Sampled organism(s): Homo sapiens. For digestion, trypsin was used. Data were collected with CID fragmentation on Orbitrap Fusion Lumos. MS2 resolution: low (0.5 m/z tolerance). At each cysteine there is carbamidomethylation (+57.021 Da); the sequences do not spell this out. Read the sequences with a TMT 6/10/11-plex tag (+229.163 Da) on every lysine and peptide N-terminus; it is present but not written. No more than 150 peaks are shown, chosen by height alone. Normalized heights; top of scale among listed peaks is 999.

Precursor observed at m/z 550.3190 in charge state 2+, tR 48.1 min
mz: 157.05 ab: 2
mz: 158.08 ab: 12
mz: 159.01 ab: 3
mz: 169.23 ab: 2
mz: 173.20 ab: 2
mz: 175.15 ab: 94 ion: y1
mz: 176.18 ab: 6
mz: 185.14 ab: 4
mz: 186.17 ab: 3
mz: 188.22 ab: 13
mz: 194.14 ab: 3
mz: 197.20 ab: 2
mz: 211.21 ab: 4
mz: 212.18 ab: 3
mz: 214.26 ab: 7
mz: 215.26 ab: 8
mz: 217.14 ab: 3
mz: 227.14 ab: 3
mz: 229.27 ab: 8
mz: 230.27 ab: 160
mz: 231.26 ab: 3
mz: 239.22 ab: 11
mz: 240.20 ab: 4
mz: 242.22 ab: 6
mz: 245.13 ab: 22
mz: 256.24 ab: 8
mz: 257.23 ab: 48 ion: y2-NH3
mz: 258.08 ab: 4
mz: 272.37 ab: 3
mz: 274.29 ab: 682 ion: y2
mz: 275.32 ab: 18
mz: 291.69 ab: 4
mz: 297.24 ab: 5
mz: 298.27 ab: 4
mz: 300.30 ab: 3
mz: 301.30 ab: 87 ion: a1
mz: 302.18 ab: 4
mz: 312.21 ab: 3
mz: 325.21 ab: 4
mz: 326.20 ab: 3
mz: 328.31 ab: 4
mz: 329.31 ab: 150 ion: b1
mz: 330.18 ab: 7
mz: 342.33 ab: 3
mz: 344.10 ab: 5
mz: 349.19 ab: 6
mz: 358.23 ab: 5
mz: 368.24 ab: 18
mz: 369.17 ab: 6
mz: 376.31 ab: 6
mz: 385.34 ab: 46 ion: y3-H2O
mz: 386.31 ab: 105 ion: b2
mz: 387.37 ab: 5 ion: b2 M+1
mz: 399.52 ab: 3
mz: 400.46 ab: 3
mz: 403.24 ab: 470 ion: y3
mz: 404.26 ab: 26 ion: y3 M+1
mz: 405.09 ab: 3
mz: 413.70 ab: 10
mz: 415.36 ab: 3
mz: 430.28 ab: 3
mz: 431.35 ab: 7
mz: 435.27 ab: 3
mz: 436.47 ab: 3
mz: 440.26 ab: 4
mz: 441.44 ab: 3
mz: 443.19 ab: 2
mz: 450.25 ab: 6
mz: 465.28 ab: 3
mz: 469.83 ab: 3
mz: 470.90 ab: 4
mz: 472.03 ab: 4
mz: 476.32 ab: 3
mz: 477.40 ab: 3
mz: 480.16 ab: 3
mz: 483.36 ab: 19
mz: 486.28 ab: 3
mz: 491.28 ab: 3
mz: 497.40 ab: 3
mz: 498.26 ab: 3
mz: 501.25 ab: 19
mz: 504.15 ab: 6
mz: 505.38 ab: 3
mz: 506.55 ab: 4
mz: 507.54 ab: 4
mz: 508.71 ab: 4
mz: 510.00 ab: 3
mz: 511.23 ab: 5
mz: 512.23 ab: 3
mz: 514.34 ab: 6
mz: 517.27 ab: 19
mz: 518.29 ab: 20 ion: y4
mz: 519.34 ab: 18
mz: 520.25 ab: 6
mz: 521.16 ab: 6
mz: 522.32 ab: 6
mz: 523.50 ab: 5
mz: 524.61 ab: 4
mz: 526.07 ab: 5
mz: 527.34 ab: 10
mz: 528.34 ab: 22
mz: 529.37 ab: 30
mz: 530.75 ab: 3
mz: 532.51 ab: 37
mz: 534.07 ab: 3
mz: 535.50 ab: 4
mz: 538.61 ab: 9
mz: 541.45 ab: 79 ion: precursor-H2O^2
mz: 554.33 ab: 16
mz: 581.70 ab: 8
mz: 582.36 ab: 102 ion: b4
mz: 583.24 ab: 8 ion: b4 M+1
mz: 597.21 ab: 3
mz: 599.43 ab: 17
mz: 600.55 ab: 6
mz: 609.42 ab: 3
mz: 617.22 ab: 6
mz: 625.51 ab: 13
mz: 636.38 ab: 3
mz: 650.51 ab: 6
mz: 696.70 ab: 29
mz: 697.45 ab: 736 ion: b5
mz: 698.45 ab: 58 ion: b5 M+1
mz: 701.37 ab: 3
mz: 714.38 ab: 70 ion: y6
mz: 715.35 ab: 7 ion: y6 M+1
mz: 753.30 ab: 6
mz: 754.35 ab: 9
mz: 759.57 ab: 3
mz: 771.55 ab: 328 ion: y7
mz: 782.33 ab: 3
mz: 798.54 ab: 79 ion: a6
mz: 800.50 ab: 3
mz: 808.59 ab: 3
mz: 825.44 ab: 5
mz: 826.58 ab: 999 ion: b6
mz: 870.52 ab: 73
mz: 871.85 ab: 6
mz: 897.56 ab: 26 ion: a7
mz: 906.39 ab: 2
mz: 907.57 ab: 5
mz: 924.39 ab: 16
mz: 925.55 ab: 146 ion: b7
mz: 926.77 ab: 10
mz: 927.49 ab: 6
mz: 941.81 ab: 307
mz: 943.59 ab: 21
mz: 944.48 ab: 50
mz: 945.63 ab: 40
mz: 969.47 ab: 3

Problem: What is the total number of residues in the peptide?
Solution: 8 amino acid residues.

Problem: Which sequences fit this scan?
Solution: VGPVDEVR - secure, 99%